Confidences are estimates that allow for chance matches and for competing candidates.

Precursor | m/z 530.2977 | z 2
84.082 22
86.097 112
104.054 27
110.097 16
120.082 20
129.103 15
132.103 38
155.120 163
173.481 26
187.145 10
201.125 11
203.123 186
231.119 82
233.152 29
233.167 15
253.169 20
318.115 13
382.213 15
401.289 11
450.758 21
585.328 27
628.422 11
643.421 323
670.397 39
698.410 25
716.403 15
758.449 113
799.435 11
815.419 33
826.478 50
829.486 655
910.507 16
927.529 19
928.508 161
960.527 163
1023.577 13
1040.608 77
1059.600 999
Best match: VMADIRELI (99%)
Formula: C46H82N12O14S; Monoisotopic mass: 1058.5794 Da; Error: +1.3 ppm; Bond coverage: 6 of 8; Protein: GPN-loop GTPase 3 (GPN3, Q9UHW5); Stretches of unproven order: I5-E7
Assignments:
86.097 → L/I immonium
104.054 → M immonium
132.103 → y(1)
203.123 → a(2)
231.119 → b(2)
318.115 → int. MAD
643.421 → y(5)
758.449 → y(6)
815.419 → b(7)
829.486 → y(7)
928.508 → b(8)
960.527 → y(8)
1059.600 → precursor

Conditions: Source organism: Homo sapiens. Sample details: run type: fraction series; strain: SK-N-MC expressing HLA-A*02:01; material: cells; health: Ewing sarcoma; treatment: untreated; extract: HLA class I peptides (bb7.2 immunoprecipitation); fraction: 10. Digestion enzyme: none used. Recorded on Orbitrap Fusion.